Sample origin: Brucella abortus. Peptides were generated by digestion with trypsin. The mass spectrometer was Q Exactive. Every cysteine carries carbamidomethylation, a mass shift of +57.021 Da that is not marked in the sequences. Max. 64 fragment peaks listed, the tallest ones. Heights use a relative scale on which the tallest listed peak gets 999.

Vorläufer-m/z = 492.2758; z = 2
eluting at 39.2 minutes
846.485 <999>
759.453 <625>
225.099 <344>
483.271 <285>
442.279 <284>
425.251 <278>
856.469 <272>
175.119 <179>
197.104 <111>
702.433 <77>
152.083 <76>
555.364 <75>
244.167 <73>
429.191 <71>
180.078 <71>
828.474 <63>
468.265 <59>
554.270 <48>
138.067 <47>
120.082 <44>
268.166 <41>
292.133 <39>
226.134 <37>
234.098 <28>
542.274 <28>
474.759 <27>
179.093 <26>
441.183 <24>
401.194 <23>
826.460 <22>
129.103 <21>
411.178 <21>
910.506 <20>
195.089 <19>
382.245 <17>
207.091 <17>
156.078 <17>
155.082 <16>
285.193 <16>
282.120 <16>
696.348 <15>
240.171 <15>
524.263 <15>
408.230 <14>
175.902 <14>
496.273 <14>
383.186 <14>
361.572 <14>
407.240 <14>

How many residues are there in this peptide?
Length: 9 residues.

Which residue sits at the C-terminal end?
Arginine, i.e. R.

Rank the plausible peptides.
1. HSGFIPGIR [99%]

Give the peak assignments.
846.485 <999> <y8>
759.453 <625> <y7>
225.099 <344> <b2>
483.271 <285> <parent-H2O(2+)>
442.279 <284> <y4>
425.251 <278> <y4-NH3>
856.469 <272> <n/a>
175.119 <179> <y1>
197.104 <111> <a2>
702.433 <77> <y6>
152.083 <76> <n/a>
555.364 <75> <y5>
244.167 <73> <n/a>
429.191 <71> <b4>
180.078 <71> <n/a>
828.474 <63> <y8-H2O>
468.265 <59> <n/a>
554.270 <48> <n/a>
138.067 <47> <n/a>
120.082 <44> <imm F>
268.166 <41> <int IPG>
292.133 <39> <n/a>
226.134 <37> <n/a>
234.098 <28> <n/a>
542.274 <28> <b5>
474.759 <27> <n/a>
179.093 <26> <n/a>
441.183 <24> <n/a>
401.194 <23> <a4>
826.460 <22> <n/a>
129.103 <21> <n/a>
411.178 <21> <b4-H2O>
910.506 <20> <n/a>
195.089 <19> <n/a>
382.245 <17> <n/a>
207.091 <17> <b2-H2O>
156.078 <17> <n/a>
155.082 <16> <int PG>
285.193 <16> <n/a>
282.120 <16> <b3>
696.348 <15> <b7>
240.171 <15> <n/a>
524.263 <15> <b5-H2O>
408.230 <14> <n/a>
175.902 <14> <n/a>
496.273 <14> <n/a>
383.186 <14> <n/a>
361.572 <14> <n/a>
407.240 <14> <n/a>

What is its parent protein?
Protein translocase subunit SecY (secY, Q57CS8), residues 350 to 358.

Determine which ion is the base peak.
The ion at m/z 846.485 is y8, corresponding to the last 8 residues (SGFIPGIR), charge 1+.